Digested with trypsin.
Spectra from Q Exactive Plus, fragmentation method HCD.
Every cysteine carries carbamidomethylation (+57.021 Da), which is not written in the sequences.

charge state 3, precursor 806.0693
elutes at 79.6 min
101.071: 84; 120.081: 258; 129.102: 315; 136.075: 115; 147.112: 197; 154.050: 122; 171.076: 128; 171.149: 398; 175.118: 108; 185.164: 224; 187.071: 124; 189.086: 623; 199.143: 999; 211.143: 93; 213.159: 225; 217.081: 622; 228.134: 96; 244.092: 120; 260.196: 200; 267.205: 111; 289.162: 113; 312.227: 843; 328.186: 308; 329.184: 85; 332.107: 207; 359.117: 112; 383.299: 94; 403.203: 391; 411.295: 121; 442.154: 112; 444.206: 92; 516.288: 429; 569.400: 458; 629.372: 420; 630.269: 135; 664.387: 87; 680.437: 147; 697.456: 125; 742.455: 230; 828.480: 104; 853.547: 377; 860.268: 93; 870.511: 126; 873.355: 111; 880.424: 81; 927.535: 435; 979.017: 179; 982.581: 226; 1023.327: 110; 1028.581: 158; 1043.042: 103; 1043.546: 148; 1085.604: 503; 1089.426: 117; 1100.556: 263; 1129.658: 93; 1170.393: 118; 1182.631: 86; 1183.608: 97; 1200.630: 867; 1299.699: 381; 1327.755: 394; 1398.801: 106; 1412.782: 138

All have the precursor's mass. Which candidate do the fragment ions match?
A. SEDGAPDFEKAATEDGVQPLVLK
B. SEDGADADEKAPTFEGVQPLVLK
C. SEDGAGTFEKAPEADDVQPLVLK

Pick B, SEDGADADEKAPTFEGVQPLVLK. Tally of matched b and y ions: 10 for A, 16 for B and 9 for C.

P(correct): 0.99
Marked peaks: y1 (147.112), y2 (260.196), y5 (569.400), y6 (697.456), y8 (853.547), y9 (982.581), y10 (1129.658), y12 (1327.755), y12^2 (664.387), y13 (1398.801), y18^2 (979.017), y20^2 (1043.042), y21^2 (1100.556), b2 (217.081), b3 (332.107), b11 (1089.426), y1-H2O (129.102), y6-NH3 (680.437), b5-H2O (442.154), a2 (189.086), internal-DGA (244.092), internal-DGAD (359.117), internal-ADEK (444.206), Imm-Q (101.071), Imm-F (120.081), y20^2 13C (1043.546)
Likely also present: VVLVDGTGQIIINNR, charge 2, m/z 805.96; its peaks: y1 (175.118), b2 (199.143), y2 (289.162), b3 (312.227), y3 (403.203), b4 (411.295), y4 (516.288), y5 (629.372), y6 (742.455), y7 (870.511), y8 (927.535), y9 (1028.581), y10 (1085.604), y11 (1200.630), y12 (1299.699), y13 (1412.782)